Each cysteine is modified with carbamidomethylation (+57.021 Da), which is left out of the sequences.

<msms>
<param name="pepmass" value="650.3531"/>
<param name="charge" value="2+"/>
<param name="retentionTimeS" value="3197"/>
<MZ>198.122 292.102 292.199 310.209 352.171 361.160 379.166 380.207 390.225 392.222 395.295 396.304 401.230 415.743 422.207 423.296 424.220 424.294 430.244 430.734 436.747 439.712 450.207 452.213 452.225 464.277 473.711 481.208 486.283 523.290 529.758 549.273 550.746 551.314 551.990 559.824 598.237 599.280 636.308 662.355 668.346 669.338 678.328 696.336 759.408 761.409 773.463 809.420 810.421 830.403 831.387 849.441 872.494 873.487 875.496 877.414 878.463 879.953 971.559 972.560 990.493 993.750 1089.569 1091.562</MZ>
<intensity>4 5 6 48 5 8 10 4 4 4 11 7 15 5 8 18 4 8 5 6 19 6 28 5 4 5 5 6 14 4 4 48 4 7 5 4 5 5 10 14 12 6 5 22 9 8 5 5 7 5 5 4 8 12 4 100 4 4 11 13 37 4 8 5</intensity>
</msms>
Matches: {"LPVIPGSHAVFY": "99%"}
Mods: none | Formula: C64H94N14O15 | Matched intensity: 59% | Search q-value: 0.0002 | Measured neutral mass: 1298.692 Da | Specificity: one end was not made by the enzyme
Ion assignments:
877.414 → y8+
549.273 → internal-PGSHAV
310.209 → b3+
990.493 → y9+
450.207 → internal-PGSHA
436.747 → b9++
423.296 → b4+
401.230 → b8++
486.283 → b10++
972.560 → b10+ M+1
971.559 → b10+
636.308 → y5+
379.166 → internal-PGSH
1089.569 → y10+
872.494 → b9+
551.314 → internal-PVIPGS
292.199 → b3-H2O+
559.824 → b11++
392.222 → b8-H2O++

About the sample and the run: Conditions of this sample: organism: Macaca fascicularis; material: sperm. The sample was digested using trypsin. The instrument in this experiment was timsTOF Pro.